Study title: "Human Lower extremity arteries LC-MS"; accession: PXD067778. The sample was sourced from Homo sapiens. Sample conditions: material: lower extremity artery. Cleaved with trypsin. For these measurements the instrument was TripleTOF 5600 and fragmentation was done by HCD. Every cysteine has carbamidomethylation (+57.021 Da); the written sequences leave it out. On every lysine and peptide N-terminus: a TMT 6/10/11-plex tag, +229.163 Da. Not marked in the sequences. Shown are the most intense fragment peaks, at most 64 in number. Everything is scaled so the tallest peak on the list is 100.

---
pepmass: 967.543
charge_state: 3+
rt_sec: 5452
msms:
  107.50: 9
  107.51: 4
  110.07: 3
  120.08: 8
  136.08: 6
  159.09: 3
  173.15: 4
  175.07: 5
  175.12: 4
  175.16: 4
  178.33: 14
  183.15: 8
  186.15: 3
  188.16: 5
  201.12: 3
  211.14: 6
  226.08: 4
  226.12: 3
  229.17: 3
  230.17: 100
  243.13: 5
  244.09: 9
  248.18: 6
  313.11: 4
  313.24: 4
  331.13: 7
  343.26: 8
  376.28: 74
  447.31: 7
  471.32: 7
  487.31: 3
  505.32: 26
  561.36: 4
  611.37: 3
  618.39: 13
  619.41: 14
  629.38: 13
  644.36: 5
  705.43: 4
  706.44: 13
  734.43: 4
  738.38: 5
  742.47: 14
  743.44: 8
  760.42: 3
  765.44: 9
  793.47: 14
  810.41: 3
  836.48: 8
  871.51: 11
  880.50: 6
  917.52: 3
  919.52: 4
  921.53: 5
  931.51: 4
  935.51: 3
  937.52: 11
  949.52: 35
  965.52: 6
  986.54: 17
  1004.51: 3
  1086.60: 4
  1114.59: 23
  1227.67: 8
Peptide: IQGTLEDQIISANPLLEAFGNAK 0.99
Chemical formula: C124[13C]8H216N30[15N]2O40; Calculated monoisotopic mass: 2899.6061 Da; Explained intensity: 55%; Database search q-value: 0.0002; Protein match: Myosin-2 (MYH2, Q9UKX2); Residues: 215-237; Species: Homo sapiens; Residues whose order the peaks leave open: G3-T4, I10-L16, F19-G20
Assignments:
immonium F: 120.08
internal PL-CO: 183.15
internal IS: 201.12
internal PL: 211.14
intact tag: 230.17
internal LE: 243.13
internal DQ: 244.09
b1+: 343.26
y1+: 376.28
y2+: 447.31
b2+: 471.32
y3+: 561.36
b4-H2O+: 611.37
b4+: 629.38
b5+: 742.47
y5+: 765.44
y6+: 836.48
b6+: 871.51
y7+: 965.52
b7+: 986.54
a8+: 1086.60
b8+: 1114.59
b9+: 1227.67